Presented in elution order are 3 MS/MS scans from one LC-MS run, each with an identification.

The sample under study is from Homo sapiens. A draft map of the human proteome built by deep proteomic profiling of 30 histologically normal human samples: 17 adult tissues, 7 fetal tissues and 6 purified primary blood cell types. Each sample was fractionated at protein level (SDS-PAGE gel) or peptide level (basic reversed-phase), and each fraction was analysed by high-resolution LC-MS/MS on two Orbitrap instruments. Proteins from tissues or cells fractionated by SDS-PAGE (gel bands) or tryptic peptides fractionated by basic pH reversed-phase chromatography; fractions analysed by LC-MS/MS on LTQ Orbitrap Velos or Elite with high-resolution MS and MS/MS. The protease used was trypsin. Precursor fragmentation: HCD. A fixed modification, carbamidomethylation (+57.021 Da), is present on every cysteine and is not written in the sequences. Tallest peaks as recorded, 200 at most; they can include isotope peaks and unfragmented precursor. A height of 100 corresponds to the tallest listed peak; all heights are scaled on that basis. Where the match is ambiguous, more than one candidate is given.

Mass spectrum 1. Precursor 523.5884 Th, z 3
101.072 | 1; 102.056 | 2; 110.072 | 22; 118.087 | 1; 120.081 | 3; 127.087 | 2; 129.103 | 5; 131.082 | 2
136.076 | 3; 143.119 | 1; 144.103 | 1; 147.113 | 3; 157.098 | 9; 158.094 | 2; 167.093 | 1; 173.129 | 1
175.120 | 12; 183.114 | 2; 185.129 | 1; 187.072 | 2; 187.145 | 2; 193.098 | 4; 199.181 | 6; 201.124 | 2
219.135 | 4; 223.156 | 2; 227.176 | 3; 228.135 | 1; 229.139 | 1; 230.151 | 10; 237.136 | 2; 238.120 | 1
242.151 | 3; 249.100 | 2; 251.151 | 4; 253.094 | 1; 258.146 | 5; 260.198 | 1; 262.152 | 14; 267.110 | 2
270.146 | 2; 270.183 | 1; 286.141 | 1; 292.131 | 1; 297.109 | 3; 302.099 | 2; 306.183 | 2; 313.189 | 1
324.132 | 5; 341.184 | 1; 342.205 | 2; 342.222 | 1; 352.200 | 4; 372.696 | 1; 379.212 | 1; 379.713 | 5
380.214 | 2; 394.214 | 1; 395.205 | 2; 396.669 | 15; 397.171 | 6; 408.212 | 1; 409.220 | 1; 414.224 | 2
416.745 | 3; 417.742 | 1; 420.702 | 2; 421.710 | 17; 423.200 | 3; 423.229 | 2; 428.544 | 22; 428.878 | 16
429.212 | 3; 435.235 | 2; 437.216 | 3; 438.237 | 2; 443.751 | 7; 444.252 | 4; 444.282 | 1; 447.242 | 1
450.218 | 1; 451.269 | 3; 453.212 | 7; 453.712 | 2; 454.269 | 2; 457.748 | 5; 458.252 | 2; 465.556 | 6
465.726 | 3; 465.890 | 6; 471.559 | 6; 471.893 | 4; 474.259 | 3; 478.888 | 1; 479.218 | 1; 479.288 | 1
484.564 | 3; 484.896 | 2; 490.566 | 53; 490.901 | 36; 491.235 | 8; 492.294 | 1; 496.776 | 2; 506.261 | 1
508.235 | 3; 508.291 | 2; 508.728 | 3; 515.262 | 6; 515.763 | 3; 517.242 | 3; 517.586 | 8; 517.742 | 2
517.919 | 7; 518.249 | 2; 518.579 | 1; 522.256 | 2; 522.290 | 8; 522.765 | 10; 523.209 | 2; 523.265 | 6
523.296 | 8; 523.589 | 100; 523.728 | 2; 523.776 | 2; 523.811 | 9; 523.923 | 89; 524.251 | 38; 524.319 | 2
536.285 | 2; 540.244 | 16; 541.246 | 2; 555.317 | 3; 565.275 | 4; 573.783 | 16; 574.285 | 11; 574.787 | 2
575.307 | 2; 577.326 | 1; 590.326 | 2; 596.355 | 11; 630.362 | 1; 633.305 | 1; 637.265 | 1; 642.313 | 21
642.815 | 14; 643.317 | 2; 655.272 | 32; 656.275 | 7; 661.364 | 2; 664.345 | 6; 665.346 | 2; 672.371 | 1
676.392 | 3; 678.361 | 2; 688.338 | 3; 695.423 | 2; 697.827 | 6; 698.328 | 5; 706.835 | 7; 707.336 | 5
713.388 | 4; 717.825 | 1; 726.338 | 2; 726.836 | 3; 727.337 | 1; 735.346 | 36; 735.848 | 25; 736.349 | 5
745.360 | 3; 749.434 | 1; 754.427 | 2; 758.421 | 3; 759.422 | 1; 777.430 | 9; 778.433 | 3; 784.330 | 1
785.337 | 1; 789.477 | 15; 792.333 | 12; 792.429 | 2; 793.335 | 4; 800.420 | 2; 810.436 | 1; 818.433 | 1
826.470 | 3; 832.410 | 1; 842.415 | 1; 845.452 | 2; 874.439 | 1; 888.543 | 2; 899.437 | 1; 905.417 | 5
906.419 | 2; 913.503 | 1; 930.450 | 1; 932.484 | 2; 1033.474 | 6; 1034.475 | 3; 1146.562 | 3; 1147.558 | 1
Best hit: VGQ(deam)HLQLHDSYDR
Assignment confidence: 0.99
Matched intensity: 61%
Bond coverage: 11 of 12
Taxon: Homo sapiens
Peak labels: y1 = 175.120 | y3 = 453.212 | y4 = 540.244 | y5 = 655.272 | y6 = 792.333 | y6(2+) = 396.669 | y7 = 905.417 | y8 = 1033.474 | y8(2+) = 517.242 | y9 = 1146.562 | y9(2+) = 573.783 | y10(2+) = 642.313 | y10(3+) = 428.544 | y11(2+) = 706.835 | y11(3+) = 471.559 | y12(2+) = 735.346 | y12(3+) = 490.566 | b2 = 157.098 | b3 = 286.141 | b4 = 423.200 | b5 = 536.285 | b6 = 664.345 | b7 = 777.430 | b8(2+) = 457.748 | b9(2+) = 515.262 | b12(2+) = 697.827 | y1-NH3 = 158.094 | y5-H2O = 637.265 | y8-H2O(2+) = 508.235 | y8-NH3(2+) = 508.728 | y9-NH3(2+) = 565.275 | y10-H2O(2+) = 633.305 | y12-H2O(2+) = 726.338 | y12-NH3(2+) = 726.836 | b9-H2O(2+) = 506.261 | a2 = 129.103 | a3 = 258.146 | a4 = 395.205 | a5 = 508.291 | a7 = 749.434 | p-H2O(3+) = 517.586 | p(3+) = 523.589 | internal-GQ(deam) = 187.072 | internal-HL-CO = 223.156 | internal-LQ = 242.151 | internal-HL = 251.151 | internal-HD = 253.094 | internal-Q(deam)H = 267.110 | internal-GQ(deam)H = 324.132 | internal-HLQ = 379.212 | internal-GQ(deam)HL = 437.216 | internal-HLQL = 492.294 | imm. Q = 101.072 | imm. H = 110.072 | imm. Y = 136.076 | y6(2+)+i = 397.171 | y10(3+)+i = 428.878 | y10(3+)+2i = 429.212 | b8(2+)+i = 458.252 | y11(3+)+i = 471.893 | y12(3+)+i = 490.901 | y12(3+)+2i = 491.235 | b9(2+)+i = 515.763 | y8(2+)+i = 517.742 | p-H2O(3+)+i = 517.919 | p-H2O(3+)+2i = 518.249 | p-H2O(3+)+3i = 518.579 | y4+i = 541.246 | y9(2+)+i = 574.285 | y9(2+)+2i = 574.787 | y10(2+)+i = 642.815 | y10(2+)+2i = 643.317 | y5+i = 656.275 | b6+i = 665.346 | b12(2+)+i = 698.328 | y11(2+)+i = 707.336 | y12-NH3(2+)+i = 727.337 | y12(2+)+i = 735.848 | y12(2+)+2i = 736.349 | b7+i = 778.433 | y6+i = 793.335 | y7+i = 906.419 | y8+i = 1034.475 | y9+i = 1147.558

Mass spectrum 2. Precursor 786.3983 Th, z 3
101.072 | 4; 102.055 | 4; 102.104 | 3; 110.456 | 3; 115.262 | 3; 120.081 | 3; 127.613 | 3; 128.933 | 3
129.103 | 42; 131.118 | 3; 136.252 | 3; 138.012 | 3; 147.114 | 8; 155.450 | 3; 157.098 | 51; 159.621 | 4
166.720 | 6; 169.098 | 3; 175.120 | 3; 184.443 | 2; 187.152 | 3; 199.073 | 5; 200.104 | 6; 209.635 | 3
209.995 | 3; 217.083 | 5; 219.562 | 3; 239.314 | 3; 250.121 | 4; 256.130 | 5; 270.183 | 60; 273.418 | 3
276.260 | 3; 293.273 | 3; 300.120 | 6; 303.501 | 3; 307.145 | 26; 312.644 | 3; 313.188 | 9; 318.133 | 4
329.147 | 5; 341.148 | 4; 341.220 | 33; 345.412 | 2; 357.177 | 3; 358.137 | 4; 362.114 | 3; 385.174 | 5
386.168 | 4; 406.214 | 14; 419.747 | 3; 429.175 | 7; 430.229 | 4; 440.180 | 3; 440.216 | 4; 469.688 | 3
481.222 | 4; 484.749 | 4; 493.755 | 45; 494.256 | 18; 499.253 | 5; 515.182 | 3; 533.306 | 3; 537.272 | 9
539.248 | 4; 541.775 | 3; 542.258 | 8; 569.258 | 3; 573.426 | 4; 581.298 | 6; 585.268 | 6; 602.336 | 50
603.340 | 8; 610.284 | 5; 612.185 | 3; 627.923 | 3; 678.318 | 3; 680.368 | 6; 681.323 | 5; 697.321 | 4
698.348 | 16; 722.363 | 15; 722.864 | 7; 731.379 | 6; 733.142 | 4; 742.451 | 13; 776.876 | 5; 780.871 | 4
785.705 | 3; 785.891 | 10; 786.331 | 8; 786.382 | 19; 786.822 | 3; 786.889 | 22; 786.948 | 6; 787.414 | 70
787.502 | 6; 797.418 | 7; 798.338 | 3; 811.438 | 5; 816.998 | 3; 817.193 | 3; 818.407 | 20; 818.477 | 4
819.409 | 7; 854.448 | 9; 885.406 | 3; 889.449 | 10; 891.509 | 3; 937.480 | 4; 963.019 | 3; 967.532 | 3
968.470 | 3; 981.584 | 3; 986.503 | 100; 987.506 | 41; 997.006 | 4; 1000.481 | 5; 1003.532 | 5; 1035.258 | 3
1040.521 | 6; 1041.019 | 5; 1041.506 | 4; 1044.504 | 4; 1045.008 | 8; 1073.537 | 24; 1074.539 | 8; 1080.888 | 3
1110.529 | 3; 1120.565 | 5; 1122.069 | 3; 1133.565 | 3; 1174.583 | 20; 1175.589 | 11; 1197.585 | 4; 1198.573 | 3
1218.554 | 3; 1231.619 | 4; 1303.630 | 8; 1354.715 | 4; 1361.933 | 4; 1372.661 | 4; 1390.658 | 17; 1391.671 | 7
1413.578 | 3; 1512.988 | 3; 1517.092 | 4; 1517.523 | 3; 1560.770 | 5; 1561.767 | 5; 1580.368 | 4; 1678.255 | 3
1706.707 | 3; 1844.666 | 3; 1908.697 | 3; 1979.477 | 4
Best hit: (carb)-IIAQNDVGLSETSPASEPVVCK
Assignment confidence: 0.99
Matched intensity: 61%
Bond coverage: 18 of 21
Taxon: Homo sapiens
Peak labels: y1 = 147.114 | y2 = 307.145 | y3 = 406.214 | y5 = 602.336 | y6 = 731.379 | y7 = 818.407 | y8 = 889.449 | y9 = 986.503 | y9(2+) = 493.755 | y10 = 1073.537 | y10(2+) = 537.272 | y11 = 1174.583 | y12 = 1303.630 | y13 = 1390.658 | y15 = 1560.770 | y20(2+) = 1044.504 | b1 = 157.098 | b2 = 270.183 | b3 = 341.220 | b6 = 698.348 | b7 = 797.418 | b8 = 854.448 | b9 = 967.532 | y9-H2O(2+) = 484.749 | y19-NH3(2+) = 1000.481 | b6-NH3 = 681.323 | a1 = 129.103 | internal-PA = 169.098 | internal-SE-H2O = 199.073 | internal-AQ = 200.104 | internal-SE = 217.083 | internal-SPA = 256.130 | internal-SET-H2O = 300.120 | internal-IAQ = 313.188 | internal-SET = 318.133 | internal-NDV = 329.147 | internal-TSPA = 357.177 | internal-QND = 358.137 | internal-PASE = 385.174 | internal-NDVG = 386.168 | internal-AQND = 429.175 | internal-PASEPV = 581.298 | imm. Q = 101.072 | imm. E = 102.055 | y9(2+)+i = 494.256 | y5+i = 603.340 | y7+i = 819.409 | y9+i = 987.506 | y20(2+)+i = 1045.008 | y10+i = 1074.539 | y11+i = 1175.589 | y13+i = 1391.671 | y15+i = 1561.767

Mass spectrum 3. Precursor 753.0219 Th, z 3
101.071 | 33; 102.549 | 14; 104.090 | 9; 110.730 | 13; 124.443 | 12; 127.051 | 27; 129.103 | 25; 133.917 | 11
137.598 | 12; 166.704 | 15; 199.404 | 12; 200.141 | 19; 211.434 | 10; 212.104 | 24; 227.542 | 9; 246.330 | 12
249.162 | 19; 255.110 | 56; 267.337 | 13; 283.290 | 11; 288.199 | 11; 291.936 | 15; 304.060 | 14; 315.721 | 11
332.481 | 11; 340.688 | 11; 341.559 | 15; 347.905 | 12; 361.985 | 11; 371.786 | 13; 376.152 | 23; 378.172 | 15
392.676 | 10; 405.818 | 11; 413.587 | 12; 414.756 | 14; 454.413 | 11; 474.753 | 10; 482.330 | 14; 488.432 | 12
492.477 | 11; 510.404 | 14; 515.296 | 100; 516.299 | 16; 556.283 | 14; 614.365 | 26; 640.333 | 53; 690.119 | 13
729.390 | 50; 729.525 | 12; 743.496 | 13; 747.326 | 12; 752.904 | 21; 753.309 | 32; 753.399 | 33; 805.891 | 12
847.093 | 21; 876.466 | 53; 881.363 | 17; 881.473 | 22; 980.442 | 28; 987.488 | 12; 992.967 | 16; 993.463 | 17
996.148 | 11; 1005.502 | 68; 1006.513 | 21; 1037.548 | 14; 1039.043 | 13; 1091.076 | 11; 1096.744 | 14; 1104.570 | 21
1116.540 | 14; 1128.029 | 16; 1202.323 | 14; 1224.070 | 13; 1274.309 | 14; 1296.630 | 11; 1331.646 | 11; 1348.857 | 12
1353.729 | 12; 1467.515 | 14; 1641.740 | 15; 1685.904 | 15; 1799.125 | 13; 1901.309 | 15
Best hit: (carb)-TQPYDVYDQVEFDVPVGSR
Assignment confidence: 0.90
Matched intensity: 35%
Bond coverage: 8 of 18
Taxon: Homo sapiens
Peak labels: y5 = 515.296 | y6 = 614.365 | y7 = 729.390 | y8 = 876.466 | y9 = 1005.502 | y10 = 1104.570 | y17(2+) = 992.967 | b6 = 747.326 | y9-H2O = 987.488 | b2-H2O = 255.110 | internal-PYD = 376.152 | internal-PYDVYD = 753.309 | imm. Q = 101.071 | y5+i = 516.299 | y17(2+)+i = 993.463 | y9+i = 1006.513